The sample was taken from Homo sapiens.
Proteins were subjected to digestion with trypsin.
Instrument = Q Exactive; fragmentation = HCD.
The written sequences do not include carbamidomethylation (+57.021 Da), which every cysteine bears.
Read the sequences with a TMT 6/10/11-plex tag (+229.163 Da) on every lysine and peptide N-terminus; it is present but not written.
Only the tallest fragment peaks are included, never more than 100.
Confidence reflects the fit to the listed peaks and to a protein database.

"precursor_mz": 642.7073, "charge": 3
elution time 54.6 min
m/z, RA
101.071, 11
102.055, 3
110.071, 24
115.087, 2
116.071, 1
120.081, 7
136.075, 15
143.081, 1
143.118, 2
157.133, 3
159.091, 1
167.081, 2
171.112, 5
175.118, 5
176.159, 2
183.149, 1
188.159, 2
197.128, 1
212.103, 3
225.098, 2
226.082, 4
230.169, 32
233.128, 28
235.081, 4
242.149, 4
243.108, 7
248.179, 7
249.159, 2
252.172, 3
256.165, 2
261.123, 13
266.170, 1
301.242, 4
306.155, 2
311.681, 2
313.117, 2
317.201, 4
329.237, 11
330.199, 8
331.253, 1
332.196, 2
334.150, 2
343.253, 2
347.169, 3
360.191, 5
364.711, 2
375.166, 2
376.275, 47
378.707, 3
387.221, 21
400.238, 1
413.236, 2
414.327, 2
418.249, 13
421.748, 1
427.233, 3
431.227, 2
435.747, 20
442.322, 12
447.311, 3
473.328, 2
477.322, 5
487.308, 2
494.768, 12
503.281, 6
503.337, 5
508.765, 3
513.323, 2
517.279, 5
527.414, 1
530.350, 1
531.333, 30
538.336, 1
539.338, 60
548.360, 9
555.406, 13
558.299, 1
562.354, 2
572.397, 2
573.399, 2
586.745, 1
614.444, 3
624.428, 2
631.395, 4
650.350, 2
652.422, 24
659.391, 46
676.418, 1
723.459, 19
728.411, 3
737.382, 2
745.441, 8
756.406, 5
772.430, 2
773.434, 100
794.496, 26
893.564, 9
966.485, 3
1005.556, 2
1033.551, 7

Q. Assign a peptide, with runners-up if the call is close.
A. STIQNPYVAALYK
Posterior probability: 99%
Competing matches: none

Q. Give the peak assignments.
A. b5 773.43, y2 539.34, y1 376.28, b4 659.39, whole tag 230.17, b3 531.33, internal-PY-CO 233.13, y5 794.50, y3 652.42, y4 723.46, immonium Y 136.08, internal-PY 261.12, b2 418.25, immonium Q 101.07, y6 893.56, a5 745.44, internal-QN 243.11, b7 1033.55, a3 503.34, b5-NH3 756.41, internal-PYV 360.19, internal-VA 171.11, b1 317.20, a4 631.40, internal-IQ 242.15, internal-NP 212.10, internal-AAL 256.17, a7 1005.56, internal-NPY 375.17, internal-AA-CO 115.09, internal-VA-CO 143.12, internal-PYVA 431.23, b3-H2O 513.32, internal-AA 143.08, b2-H2O 400.24